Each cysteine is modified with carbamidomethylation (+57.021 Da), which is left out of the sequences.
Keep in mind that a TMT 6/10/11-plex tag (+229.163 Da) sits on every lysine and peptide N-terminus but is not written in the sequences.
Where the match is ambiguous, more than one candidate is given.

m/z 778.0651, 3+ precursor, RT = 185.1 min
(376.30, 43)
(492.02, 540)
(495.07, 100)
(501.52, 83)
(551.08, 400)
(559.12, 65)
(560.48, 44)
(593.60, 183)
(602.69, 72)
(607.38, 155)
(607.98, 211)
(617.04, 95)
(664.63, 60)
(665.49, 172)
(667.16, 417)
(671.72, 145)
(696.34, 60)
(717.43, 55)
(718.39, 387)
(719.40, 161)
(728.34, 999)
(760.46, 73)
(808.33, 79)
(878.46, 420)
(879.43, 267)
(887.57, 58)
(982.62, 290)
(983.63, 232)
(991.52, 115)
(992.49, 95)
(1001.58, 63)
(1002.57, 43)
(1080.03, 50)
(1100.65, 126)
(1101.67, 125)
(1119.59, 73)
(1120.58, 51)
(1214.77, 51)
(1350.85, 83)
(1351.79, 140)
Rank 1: WQTLEGGVLQLCPDTETR (prob. 90%)
Elemental formula: C98[13C]4H163N26[15N]O33S
Calculated mass: 2331.1732 Da
Mass error: +0.1 ppm
Matched intensity: 55%
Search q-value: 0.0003
Taxon: Homo sapiens
Neutral mass: 2331.173 Da
Explained peaks: b11(2+) (728.34) | y7 (878.46) | b8(2+) (551.08) | y6 (718.39) | y7 13C (879.43) | y6 13C (719.40) | b9(2+) (607.38) | b10(2+) (671.72) | b8 (1100.65) | y8 (991.52) | y10(2+) (617.04) | b7(2+) (501.52) | b12(2+) (808.33) | y9 (1119.59) | b7 (1001.58) | b5 (887.57) | y9 13C (1120.58) | y10-H2O (1214.77) | y9(2+) (560.48) | b7 13C (1002.57)

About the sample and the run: The biological source of the sample is Homo sapiens. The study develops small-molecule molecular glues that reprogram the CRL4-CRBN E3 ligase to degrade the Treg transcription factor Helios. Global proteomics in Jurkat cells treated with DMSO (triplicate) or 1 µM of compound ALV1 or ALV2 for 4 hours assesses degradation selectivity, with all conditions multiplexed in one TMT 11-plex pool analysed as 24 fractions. Proteins were cut into peptides with trypsin. Mass spectrometer Orbitrap Fusion Lumos, fragmentation CID. Fragment m/z values are accurate only to about 0.5.